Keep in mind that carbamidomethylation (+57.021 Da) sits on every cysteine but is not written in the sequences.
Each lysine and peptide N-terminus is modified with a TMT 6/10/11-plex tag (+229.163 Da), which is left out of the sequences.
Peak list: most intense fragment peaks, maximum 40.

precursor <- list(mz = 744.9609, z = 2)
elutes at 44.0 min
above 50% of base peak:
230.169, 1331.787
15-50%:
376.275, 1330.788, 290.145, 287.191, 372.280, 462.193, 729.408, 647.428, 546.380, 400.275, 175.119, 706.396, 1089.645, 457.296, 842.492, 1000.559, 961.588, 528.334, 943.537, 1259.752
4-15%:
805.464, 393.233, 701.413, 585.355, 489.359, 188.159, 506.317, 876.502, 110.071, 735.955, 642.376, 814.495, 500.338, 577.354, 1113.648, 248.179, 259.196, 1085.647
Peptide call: GIGAGGSITGLK
Chance of being right: 99%
Also possible: none
Mass error: -0.3 ppm
Backbone bonds with an ion: 11 of 11
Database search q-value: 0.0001
Organism: Homo sapiens
Measured neutral mass: 1487.907 Da
Peak annotations:
intact tag: 230.169
a1: 259.196
b1: 287.191
a2: 372.280
y1: 376.275
b2: 400.275
b3: 457.296
y2: 489.359
a4: 500.338
b4: 528.334
y3: 546.380
b5: 585.355
b6: 642.376
y4: 647.428
a7: 701.413
b7: 729.408
precursor-H2O++: 735.955
a8: 814.495
b8: 842.492
b9: 943.537
y8: 961.588
b10: 1000.559
a11: 1085.647
y10: 1089.645
b11: 1113.648

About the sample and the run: The sample was taken from Homo sapiens. The study asks what the histone methyltransferase KMT9 does in lung cancer cells. A549 lung adenocarcinoma cells were transfected with control siRNA or siRNA against KMT9alpha (4 replicates each), and proteomes were compared by TMT multiplexing alongside RNA-Seq and functional assays. Recorded for this sample: strain: A549; material: cells; time: 3 days after transfection; medium: DMEM with 10% fetal calf serum; mixed conditions: siControl and siKMT9alpha knock-down, 4 replicates each. Enzyme used for proteolysis: trypsin. The instrument was Q Exactive, and the fragmentation method was HCD.